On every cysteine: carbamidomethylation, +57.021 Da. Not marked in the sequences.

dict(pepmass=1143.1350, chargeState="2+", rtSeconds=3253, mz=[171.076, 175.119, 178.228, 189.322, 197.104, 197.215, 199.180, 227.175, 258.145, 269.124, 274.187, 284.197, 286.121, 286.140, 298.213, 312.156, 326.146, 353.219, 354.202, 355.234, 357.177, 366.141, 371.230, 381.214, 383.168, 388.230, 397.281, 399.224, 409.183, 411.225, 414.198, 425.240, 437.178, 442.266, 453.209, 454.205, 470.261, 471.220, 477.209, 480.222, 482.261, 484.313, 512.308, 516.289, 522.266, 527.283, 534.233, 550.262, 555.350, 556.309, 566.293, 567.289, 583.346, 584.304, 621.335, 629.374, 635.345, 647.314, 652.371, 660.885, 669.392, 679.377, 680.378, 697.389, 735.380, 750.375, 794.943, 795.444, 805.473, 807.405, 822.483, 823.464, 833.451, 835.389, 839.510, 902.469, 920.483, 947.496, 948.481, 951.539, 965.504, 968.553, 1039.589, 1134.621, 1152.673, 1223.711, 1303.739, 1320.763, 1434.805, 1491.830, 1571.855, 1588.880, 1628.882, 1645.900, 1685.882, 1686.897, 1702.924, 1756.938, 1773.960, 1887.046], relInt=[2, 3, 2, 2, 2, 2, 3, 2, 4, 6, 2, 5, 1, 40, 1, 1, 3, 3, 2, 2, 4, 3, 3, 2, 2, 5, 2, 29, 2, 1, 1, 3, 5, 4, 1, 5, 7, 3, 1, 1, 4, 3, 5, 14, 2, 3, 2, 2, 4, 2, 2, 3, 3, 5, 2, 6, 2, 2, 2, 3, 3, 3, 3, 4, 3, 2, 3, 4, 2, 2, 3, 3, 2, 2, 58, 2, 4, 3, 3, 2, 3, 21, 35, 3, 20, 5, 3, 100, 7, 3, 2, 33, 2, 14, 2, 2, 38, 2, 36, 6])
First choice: DGILIAGGPGNPALAEPLIQNVR (prob. 99%)
PTMs: none
Calculated mass: 2284.2539 Da
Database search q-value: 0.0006
Measured neutral mass: 2284.255 Da
Peptide ends: one end was not made by the enzyme
Residues whose order the peaks leave open: D1-I3, P17-L18
Identified fragments:
175.119 → y1
274.187 → y2
388.230 → y3
516.289 → y4
629.374 → y5
839.510 → y7
968.553 → y8
1039.589 → y9
1152.673 → y10
1223.711 → y11
1320.763 → y12
660.885 → y12^2
1434.805 → y13
1491.830 → y14
1588.880 → y15
794.943 → y15^2
1645.900 → y16
1702.924 → y17
1773.960 → y18
1887.046 → y19
286.140 → b3
399.224 → b4
512.308 → b5
583.346 → b6
697.389 → b8
965.504 → b11
822.483 → y7-NH3
1303.739 → y12-NH3
652.371 → y12-NH3^2
1571.855 → y15-NH3
1628.882 → y16-NH3
1685.882 → y17-NH3
1756.938 → y18-NH3
381.214 → b4-H2O
679.377 → b8-H2O
833.451 → b10-H2O
947.496 → b11-H2O
948.481 → b11-NH3
258.145 → a3
371.230 → a4
484.313 → a5
555.350 → a6
669.392 → a8
1134.621 → prec-NH3^2
199.180 → IL-CO internal
227.175 → IL internal
269.124 → PGN internal
284.197 → GIL internal
298.213 → LIA internal
326.146 → GPGN internal
353.219 → PALA internal
355.234 → LIQ internal
397.281 → GILI internal
411.225 → LAEP internal
482.261 → PALAE internal
795.444 → y15^2 13C
1686.897 → y17-NH3 13C

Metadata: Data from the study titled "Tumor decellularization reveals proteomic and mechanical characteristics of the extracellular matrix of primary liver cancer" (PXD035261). The specimen is from Homo sapiens. Protein cleavage by trypsin. Mass spectrometer Orbitrap Fusion Lumos, fragmentation HCD.